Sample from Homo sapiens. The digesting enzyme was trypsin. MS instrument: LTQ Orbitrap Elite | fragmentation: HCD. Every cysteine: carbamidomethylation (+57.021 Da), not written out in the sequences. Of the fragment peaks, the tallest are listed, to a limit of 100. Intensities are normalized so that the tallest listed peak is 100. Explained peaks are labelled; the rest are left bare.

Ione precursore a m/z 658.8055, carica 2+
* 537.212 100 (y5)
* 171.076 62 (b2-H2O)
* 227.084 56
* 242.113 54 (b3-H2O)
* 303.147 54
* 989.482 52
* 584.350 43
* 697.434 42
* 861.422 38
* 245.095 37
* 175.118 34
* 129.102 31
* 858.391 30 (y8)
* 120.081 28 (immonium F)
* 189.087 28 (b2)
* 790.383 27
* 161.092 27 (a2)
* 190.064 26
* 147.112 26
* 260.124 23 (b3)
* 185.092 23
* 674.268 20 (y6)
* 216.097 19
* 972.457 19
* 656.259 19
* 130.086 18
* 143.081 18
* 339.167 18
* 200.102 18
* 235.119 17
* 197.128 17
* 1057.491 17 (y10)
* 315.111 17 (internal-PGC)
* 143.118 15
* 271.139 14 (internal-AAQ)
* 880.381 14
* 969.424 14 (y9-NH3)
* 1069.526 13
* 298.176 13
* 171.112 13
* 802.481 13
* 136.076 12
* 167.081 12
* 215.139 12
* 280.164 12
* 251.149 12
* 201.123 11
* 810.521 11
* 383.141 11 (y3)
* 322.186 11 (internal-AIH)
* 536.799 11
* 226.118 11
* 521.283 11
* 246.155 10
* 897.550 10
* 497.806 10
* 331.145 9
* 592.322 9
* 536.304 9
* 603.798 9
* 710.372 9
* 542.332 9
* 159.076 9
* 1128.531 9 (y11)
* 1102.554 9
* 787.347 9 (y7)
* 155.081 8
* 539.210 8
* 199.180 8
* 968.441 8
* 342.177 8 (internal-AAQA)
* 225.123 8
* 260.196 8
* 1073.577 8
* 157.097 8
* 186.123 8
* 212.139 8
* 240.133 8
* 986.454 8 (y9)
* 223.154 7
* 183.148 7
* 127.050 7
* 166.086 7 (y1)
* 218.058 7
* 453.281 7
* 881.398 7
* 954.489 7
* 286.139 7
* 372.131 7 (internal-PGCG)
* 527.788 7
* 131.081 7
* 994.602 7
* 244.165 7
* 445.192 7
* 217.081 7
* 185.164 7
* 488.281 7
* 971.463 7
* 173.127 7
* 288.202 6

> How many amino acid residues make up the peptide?
Number of residues: 13.

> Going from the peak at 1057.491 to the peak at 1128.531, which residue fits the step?
The peaks are 71.040 apart, matching alanine (A) with residue mass 71.037.

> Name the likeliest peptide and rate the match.
TSAAQAIHPGCGF (near certain, 99%)

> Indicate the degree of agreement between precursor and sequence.
The theoretical value, m/z 658.8062, yields a relative error of -1.1 ppm.